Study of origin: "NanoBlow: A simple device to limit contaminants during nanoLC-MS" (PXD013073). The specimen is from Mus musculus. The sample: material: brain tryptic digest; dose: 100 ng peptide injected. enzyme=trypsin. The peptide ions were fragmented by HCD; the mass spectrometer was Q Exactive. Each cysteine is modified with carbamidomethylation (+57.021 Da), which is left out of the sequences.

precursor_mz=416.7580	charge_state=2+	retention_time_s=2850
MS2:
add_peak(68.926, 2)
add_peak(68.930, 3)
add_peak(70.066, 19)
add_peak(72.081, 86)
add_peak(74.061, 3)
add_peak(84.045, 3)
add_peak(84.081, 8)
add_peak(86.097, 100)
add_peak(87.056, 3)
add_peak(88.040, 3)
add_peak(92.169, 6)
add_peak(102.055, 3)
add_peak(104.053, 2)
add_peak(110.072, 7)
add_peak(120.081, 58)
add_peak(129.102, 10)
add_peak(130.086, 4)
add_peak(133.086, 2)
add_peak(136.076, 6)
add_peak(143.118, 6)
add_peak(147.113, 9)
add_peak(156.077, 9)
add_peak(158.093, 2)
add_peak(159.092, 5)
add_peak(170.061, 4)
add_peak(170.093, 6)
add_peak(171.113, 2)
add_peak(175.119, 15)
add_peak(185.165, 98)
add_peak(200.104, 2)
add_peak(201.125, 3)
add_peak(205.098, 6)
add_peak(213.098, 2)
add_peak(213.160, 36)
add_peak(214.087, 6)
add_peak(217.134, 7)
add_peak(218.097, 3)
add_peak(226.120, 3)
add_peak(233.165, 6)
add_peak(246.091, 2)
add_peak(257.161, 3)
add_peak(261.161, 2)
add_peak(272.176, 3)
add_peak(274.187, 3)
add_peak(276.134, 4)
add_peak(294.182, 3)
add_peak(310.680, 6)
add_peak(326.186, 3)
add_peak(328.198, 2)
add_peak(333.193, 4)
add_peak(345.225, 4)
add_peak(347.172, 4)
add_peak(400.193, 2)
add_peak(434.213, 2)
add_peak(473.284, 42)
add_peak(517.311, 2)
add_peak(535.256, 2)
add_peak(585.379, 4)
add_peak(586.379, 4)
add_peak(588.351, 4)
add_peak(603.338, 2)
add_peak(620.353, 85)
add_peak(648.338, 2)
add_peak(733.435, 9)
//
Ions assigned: 175.119 = y1; 274.187 = y2; 345.225 = y3; 473.284 = y5; 620.353 = y6; 310.680 = y6++; 733.435 = y7; 213.160 = b2; 158.093 = y1-NH3; 257.161 = y2-NH3; 328.198 = y3-NH3; 185.165 = a2; 143.118 = int. AV-CO; 171.113 = int. AV; 200.104 = int. GAA; 205.098 = int. FG; 233.165 = int. LF-CO; 261.161 = int. LF; 276.134 = int. FGA; 347.172 = int. FGAA; 72.081 = immonium V; 86.097 = immonium L/I; 120.081 = immonium F
Best candidate: VLFGAAVR
Estimated probability: 95%
Modifications: none
Elemental formula: C39H65N11O9
Monoisotopic mass: 831.4967 Da
Explained intensity: 77%
Cleavages seen: 6 of 7
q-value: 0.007
Taxon: Mus musculus
Observed mass: 831.501 Da